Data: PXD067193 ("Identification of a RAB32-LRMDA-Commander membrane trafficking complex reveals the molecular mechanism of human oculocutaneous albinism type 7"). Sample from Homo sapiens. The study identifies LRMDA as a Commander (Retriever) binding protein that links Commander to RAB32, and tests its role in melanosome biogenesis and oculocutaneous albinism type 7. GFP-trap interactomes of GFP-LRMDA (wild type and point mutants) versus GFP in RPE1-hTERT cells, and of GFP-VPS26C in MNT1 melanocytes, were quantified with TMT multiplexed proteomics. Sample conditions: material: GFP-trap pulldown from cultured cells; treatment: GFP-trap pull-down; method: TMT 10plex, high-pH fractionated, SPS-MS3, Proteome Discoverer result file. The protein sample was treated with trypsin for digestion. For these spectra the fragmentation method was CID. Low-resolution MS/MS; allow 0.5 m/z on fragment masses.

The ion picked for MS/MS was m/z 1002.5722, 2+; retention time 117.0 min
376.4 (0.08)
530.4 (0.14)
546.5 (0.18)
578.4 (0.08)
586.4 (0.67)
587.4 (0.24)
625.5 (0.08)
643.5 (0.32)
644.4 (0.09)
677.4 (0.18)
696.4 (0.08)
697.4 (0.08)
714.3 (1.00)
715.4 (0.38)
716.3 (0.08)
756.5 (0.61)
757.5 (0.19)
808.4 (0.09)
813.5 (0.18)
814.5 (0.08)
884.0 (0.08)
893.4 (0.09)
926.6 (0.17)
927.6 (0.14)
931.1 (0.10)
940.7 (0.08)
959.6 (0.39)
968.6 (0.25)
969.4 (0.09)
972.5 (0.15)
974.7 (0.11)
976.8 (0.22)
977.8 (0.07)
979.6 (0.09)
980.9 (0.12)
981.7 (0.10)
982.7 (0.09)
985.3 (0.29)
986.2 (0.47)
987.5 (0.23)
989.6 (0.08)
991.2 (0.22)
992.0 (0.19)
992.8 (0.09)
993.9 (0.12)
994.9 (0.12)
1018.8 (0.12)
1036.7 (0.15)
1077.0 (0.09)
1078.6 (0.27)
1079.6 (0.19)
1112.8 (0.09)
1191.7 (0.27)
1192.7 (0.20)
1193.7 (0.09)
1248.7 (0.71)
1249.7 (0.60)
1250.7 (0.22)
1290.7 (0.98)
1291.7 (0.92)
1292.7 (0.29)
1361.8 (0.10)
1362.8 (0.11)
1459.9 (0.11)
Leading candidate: [TMT6plex]-QATLIPDEVFDAVK[TMT6plex]
Confidence in the match: 0.99
PTMs: a TMT 6/10/11-plex tag on the N-terminus and a TMT 6/10/11-plex tag on K14
Molecular formula: C86[13C]8H152N18[15N]2O27
Precursor error: -2.3 ppm
Intensity explained: 26%
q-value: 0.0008
Protein: Leucine-rich repeat-containing protein 40 (LRRC40, Q9H9A6)
Protein's organism: Homo sapiens
Fragment ions: 376.4 (y_1+), 530.4 (b_3+), 546.5 (y_3+), 625.5 (b_4-H2O+), 643.5 (b_4+), 644.4 (b_4+ isotope), 756.5 (b_5+), 757.5 (b_5+ isotope), 808.4 (y_5+), 968.6 (b_7+), 993.9 (parent-H2O++), 1036.7 (y_7+), 1248.7 (y_9+), 1249.7 (y_9+ isotope), 1361.8 (y_10+), 1362.8 (y_10+ isotope)